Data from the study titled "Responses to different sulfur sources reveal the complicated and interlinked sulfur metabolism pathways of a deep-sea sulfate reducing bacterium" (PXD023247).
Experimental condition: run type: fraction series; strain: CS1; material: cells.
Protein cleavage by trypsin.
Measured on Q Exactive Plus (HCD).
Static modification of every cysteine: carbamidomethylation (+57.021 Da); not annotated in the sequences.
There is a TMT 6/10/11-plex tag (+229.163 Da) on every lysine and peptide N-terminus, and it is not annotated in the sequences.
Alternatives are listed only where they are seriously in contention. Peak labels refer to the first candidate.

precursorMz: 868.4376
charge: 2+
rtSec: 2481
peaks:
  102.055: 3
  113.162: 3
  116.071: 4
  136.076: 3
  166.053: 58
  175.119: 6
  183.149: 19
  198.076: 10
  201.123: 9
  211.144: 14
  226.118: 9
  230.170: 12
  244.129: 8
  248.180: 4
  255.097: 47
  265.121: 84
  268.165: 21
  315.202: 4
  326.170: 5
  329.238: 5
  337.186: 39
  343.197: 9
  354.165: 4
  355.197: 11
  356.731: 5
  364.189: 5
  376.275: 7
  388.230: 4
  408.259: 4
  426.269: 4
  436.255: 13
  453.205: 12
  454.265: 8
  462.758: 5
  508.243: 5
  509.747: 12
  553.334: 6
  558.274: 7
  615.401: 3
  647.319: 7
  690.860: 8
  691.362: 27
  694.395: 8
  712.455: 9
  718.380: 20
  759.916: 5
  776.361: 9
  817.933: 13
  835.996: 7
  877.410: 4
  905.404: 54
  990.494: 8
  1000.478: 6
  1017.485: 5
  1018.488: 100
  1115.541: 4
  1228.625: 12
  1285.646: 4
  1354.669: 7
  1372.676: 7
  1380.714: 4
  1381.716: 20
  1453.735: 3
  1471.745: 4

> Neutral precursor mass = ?
With 1.00728 as the proton mass, (m/z − 1.00728) × 2 = 1734.861 Da.

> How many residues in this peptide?
15 amino acid residues.

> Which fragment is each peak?
Imm-E 102.055
y1 166.053
int LP-CO 183.149
y2-CH4SO 201.123
int LP 211.144
int GSV-H2O 226.118
tag ion 230.170
int GSV 244.129
y2 265.121
int PIG 268.165
int GSVV 343.197
int PIGS 355.197
y3 364.189
int PIGSV 454.265
y5 508.243
int PIGSVV 553.334
b5 647.319
y7 718.380
b6 776.361
a7 877.410
b7 905.404
a8 990.494
b8-H2O 1000.478
b8 1018.488
b9 1115.541
b10 1228.625
b11 1285.646
b12-H2O 1354.669
b12 1372.676
b13-H2O 1453.735
b13 1471.745

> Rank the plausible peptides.
SSGGEEELPIGSVVM[Oxidation]
Match confidence: 99%

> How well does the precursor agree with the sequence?
By calculation the m/z is 868.4347, which means an error of +3.3 ppm.

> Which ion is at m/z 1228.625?
The identity of the m/z 1228.625 peak is b10: the first 10 residues (SSGGEEELPI), charge 1+.

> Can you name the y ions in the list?
y1, y2, y3, y5 and y7.